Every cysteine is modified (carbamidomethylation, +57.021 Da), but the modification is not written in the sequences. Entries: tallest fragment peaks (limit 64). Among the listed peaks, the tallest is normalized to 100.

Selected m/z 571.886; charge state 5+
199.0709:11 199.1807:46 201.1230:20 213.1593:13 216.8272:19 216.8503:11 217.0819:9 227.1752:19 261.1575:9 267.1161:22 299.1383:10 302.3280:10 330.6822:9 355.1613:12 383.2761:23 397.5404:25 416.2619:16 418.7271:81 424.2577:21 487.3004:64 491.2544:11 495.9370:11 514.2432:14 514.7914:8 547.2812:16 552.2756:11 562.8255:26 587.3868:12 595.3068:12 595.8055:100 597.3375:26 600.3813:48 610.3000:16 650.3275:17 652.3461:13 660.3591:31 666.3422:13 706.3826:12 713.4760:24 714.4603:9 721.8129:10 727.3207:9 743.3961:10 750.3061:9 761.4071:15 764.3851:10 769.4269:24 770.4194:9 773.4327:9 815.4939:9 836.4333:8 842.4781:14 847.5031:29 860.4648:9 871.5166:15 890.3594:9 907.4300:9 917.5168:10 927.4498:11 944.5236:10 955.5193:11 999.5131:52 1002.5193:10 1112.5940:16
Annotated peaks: 836.4333 is y7, 418.7271 is y7^2+, 547.2812 is y10^2+ +AAD, 595.8055 is y11^2+ +P, 397.5404 is y11^3+, 652.3461 is y12^2+ +L, 650.3275 is y19^3+, 610.3000 is b5, 907.4300 is b8 +PEA, 727.3207 is b14^2+, 355.1613 is internal PAAD
Sequences that fit: {"MDLHLPEAMGASEAVLPAADPAEAHRR": "90%"}
PTMs: none; Matched intensity: 25%; Precursor neutral mass: 2854.394 Da
Further peaks fit a co-eluting peptide: RILPSSDTELLAQLR/3 at m/z 571.33, with 383.2761 is b3, 416.2619 is y3, 487.3004 is y4, 600.3813 is y5, 999.5131 is b9, 1112.5940 is b10

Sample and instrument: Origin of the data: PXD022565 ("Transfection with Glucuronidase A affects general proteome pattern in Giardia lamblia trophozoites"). Sample source (organism): Giardia duodenalis assemblage B. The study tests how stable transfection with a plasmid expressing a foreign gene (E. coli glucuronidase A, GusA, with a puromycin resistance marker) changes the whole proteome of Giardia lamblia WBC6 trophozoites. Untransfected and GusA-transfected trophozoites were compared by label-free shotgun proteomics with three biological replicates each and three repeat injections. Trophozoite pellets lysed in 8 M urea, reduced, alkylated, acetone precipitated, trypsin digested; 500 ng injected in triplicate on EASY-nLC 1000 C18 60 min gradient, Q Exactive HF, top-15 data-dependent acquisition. Sample details: strain: WBC6; material: trophozoites; genotype: wild type (untransfected); medium: modified TYI-S-33. Protein cleavage by trypsin. Instrument: Q Exactive HF, HCD.